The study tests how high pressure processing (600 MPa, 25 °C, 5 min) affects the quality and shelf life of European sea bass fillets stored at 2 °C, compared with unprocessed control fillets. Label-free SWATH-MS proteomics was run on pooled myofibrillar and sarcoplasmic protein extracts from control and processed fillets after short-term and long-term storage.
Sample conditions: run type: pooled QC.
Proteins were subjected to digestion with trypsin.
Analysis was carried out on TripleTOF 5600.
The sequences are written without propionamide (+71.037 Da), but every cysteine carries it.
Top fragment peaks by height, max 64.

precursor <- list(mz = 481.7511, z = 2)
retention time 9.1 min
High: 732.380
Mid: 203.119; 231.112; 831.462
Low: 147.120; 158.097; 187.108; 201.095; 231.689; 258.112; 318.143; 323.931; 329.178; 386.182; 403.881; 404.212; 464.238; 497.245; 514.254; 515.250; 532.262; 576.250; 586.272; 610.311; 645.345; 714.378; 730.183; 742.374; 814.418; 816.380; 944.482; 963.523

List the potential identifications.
{"MVSLQQEK": "very high"}

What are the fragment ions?
203.119 -> a2; 231.112 -> b2; 318.143 -> b3; 329.178 -> internal SLQ; 404.212 -> y3; 514.254 -> y4-H2O; 532.262 -> y4; 645.345 -> y5; 714.378 -> y6-H2O; 732.380 -> y6; 814.418 -> y7-NH3; 816.380 -> b7

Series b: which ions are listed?
b2, b3 and b7.

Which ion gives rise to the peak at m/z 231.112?
Ion b2 is the peak at m/z 231.112: the first 2 residues (MV), charge 1+.

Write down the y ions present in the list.
y3, y4, y5 and y6.

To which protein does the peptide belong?
Myosin heavy chain, fast skeletal muscle (LOC127353475, A0A8P4GDD8), residues 872 to 879; number of other genes with the same peptide: 12.